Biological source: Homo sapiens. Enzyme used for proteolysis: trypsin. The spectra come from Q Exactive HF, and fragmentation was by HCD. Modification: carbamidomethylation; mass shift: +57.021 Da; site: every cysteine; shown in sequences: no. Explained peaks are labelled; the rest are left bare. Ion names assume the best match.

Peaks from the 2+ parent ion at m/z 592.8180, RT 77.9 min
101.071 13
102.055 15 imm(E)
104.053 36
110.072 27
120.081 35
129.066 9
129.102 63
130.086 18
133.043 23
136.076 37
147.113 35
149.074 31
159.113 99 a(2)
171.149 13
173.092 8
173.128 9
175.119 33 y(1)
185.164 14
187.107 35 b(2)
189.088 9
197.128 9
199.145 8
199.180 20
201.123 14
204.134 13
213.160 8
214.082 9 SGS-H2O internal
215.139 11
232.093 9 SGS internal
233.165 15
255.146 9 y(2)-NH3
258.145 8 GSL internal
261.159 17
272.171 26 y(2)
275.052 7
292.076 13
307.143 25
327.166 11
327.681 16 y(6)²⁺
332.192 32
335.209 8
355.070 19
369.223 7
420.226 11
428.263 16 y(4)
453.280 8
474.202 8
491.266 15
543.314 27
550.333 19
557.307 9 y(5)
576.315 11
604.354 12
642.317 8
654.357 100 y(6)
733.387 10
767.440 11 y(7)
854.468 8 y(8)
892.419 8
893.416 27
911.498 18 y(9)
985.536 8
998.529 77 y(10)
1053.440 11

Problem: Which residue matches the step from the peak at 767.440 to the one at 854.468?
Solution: A gap of 87.028 fits serine (S), residue mass 87.032.

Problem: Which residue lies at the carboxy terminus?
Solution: Arginine (R).

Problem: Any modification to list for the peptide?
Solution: No, nothing to report.

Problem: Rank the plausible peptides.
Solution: SVSGSLPEGVPR
Posterior probability: 0.99

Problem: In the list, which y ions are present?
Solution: y1, y2, y4, y5, y6, y7, y8, y9 and y10.

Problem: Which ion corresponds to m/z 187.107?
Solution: m/z 187.107 is due to b(2), that is, the first 2 residues (SV), charge 1+.

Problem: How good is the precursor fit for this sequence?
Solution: Computed m/z 592.8171, giving +1.5 ppm error.

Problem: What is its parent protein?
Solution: Protocadherin-17 (PCDH17, O14917), residues 683 to 694.